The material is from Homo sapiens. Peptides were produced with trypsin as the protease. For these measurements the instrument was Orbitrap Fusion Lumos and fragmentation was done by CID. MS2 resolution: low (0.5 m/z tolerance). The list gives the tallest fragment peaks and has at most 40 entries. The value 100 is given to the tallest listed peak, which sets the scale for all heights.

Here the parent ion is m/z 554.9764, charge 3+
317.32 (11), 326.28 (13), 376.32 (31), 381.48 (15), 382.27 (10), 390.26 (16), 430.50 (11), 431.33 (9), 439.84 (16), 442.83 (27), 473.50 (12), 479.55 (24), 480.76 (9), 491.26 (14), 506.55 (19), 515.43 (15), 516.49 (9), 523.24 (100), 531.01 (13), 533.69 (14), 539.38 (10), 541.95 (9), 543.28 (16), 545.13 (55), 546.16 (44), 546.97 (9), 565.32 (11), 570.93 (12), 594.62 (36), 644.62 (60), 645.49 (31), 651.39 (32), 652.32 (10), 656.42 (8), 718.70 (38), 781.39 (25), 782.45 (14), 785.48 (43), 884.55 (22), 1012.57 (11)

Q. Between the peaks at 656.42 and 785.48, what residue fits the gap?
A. A gap of 129.06 fits glutamate (E), residue mass 129.04.

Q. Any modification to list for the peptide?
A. Modified: yes (a TMT 6/10/11-plex tag on the N-terminus, oxidation on M9 and a TMT 6/10/11-plex tag on K10).

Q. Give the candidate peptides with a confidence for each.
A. [TMT6plex]-PDTIEVQQM[Oxidation]K[TMT6plex] - almost certain, 99%

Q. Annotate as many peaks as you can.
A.
326.28	y3++
376.32	y1
390.26	y4++
439.84	y5++
442.83	b6++
515.43	a3
523.24	y2
543.28	b3
570.93	b8++
644.62	b9++
651.39	y3
652.32	y3 M+1
656.42	b4
785.48	b5
884.55	b6
1012.57	b7

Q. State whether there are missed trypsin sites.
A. None were missed.

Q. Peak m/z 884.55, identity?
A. m/z: 884.55 | Ion: b6 | Description: the first 6 residues (PDTIEV), charge 1+

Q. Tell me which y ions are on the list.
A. y1, y2, y3, y4 and y5.